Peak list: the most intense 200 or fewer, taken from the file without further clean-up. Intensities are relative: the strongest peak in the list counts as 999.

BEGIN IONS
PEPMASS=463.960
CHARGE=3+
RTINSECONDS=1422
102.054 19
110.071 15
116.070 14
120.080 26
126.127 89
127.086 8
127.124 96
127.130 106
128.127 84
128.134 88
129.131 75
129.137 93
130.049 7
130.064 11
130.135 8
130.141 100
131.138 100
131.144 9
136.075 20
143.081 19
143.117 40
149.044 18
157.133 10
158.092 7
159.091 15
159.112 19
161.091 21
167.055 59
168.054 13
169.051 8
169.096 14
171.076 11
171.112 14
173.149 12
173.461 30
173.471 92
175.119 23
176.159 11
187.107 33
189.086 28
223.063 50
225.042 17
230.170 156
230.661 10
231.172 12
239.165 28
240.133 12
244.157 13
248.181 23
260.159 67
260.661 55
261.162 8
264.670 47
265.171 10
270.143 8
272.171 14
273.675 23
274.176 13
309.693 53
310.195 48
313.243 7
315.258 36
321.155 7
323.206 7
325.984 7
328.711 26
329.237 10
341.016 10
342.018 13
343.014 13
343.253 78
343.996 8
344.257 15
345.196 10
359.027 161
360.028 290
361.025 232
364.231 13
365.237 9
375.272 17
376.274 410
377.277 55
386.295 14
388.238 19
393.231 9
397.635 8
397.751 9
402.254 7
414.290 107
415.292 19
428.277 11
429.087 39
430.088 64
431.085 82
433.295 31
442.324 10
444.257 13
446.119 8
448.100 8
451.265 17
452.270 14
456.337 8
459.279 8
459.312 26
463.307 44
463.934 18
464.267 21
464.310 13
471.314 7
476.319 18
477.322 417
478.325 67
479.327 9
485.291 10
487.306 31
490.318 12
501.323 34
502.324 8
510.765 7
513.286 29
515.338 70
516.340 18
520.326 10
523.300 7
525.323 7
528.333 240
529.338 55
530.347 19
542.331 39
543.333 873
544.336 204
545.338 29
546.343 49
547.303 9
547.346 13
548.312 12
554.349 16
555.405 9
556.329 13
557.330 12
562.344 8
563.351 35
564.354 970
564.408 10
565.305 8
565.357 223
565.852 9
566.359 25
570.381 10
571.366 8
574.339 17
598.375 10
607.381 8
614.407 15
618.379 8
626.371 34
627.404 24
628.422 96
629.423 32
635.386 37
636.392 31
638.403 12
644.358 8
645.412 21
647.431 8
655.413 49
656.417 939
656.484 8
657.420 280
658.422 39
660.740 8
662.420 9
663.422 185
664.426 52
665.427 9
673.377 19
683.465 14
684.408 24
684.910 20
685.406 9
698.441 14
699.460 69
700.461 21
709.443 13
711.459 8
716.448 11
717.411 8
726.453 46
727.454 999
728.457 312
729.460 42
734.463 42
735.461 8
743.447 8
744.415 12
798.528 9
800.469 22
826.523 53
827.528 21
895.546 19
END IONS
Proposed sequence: (tmt)-LAELAVSTK(tmt) (99%)
Chemical formula: C57[13C]8H114N12[15N]2O18 | Monoisotopic mass: 1388.8645 Da | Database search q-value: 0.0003 | Taxon: Chaetomium thermophilum | Neutral mass: 1388.858 Da
Annotation: 102.054 immonium E; 126.127 reporter ion; 127.124 reporter ion; 127.130 reporter ion; 128.127 reporter ion; 128.134 reporter ion; 129.131 reporter ion; 129.137 reporter ion; 130.135 reporter ion; 130.141 reporter ion; 131.138 reporter ion; 131.144 reporter ion; 143.117 int AV-28; 159.112 int VS-28; 161.091 int ST-28; 169.096 int VS-18; 171.076 int ST-18; 171.112 int AV; 187.107 int VS; 189.086 int ST; 230.170 intact tag; 231.172 intact tag M+1; 239.165 y2^2; 273.675 y3-18^2; 274.176 y3-18^2 M+1; 315.258 a1; 323.206 y4-18^2; 343.253 b1; 344.257 b1 M+1; 376.274 y1; 377.277 y1 M+1; 386.295 a2; 414.290 b2; 415.292 b2 M+1; 459.312 y2-18; 477.322 y2; 478.325 y2 M+1; 479.327 y2 M+2; 515.338 a3; 516.340 a3 M+1; 525.323 b3-18; 543.333 b3; 544.336 b3 M+1; 545.338 b3 M+2; 546.343 y3-18; 547.346 y3-18 M+1; 564.354 y3; 565.357 y3 M+1; 566.359 y3 M+2; 628.422 a4; 629.423 a4 M+1; 638.403 b4-18; 645.412 y4-18; 656.417 b4; 657.420 b4 M+1; 658.422 b4 M+2; 663.422 y4; 664.426 y4 M+1; 665.427 y4 M+2; 699.460 a5; 700.461 a5 M+1; 709.443 b5-18; 716.448 y5-18; 727.454 b5; 728.457 b5 M+1; 729.460 b5 M+2; 734.463 y5; 735.461 y5 M+1; 798.528 a6; 826.523 b6; 827.528 b6 M+1; 895.546 b7-18

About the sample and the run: Organism: Thermochaetoides thermophila. Enzymatic digestion was performed using trypsin. How were the spectra acquired? On Q Exactive Plus, using HCD.